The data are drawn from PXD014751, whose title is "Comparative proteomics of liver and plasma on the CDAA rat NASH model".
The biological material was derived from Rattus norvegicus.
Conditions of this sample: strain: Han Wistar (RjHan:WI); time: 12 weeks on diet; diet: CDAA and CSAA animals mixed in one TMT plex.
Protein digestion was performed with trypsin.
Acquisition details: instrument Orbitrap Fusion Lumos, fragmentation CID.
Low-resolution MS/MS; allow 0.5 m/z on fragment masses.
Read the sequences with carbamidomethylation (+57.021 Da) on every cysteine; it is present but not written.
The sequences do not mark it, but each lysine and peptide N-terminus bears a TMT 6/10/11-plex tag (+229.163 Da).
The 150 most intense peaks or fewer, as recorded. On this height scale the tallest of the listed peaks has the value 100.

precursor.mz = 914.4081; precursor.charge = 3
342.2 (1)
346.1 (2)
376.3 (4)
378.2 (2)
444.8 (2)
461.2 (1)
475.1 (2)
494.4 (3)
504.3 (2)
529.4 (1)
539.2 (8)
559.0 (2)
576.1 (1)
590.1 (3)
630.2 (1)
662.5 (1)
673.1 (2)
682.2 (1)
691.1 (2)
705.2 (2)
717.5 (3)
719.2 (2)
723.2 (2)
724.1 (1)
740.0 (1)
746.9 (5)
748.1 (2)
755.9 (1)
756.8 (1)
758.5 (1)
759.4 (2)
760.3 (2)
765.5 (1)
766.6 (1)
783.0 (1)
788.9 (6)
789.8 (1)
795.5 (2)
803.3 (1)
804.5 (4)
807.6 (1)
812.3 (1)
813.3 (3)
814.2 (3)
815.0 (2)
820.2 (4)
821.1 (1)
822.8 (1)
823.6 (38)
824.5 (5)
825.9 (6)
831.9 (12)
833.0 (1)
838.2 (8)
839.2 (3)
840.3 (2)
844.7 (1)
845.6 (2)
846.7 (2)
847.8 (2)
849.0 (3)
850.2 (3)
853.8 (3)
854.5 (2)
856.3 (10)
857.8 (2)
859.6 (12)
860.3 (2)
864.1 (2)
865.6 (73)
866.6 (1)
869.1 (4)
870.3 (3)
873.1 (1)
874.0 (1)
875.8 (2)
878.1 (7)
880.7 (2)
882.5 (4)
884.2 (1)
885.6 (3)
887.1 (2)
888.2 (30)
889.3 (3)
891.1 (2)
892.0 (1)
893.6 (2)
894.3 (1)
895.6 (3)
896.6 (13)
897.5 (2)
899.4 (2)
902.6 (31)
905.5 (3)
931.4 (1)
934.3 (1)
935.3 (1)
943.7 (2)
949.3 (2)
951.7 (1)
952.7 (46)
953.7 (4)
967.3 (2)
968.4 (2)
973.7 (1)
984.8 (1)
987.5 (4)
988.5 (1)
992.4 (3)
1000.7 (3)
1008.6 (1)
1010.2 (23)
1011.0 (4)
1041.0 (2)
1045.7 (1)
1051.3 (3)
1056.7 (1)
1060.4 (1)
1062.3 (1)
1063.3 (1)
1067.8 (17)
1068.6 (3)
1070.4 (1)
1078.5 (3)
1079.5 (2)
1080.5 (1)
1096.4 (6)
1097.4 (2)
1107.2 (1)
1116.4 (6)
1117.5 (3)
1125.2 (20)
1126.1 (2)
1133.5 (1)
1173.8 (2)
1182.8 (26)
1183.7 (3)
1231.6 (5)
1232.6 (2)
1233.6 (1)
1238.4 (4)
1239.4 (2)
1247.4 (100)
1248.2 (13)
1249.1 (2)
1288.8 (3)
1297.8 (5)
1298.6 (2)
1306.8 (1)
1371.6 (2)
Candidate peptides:
1. AEVTEEVEDGKEEDDDDETE 0.99
Chemical formula: C105[13C]8H175N23[15N]2O53; Calculated monoisotopic mass: 2740.1976 Da; Precursor error: +1.8 ppm; Cleavages seen: 12 of 19; Source protein: STE20-like serine/threonine-protein kinase (Slk, O08815); Residues: 309-328; Taxon: Rattus norvegicus; Order taken from the database: A1-E5, E6-V7, E8-D9, G10-K11
Fragment ions:
1247.4 b18^2
952.7 b13^2
823.6 b11^2
888.2 b12^2 or b6
1182.8 b17^2
1010.2 b14^2
1125.2 b16^2
1067.8 b15^2
838.2 y7
1096.4 y9
1297.8 b19^2
1231.6 b9
987.5 b7
820.2 y7-H2O
590.1 y5-H2O
839.2 y7 iso1
967.3 y8
949.3 y8-H2O
1097.4 y9 iso1
759.4 b5
1232.6 b9 iso1
723.2 y6
968.4 y8 iso1
988.5 b7 iso1
724.1 y6 iso1
821.1 y7-H2O iso1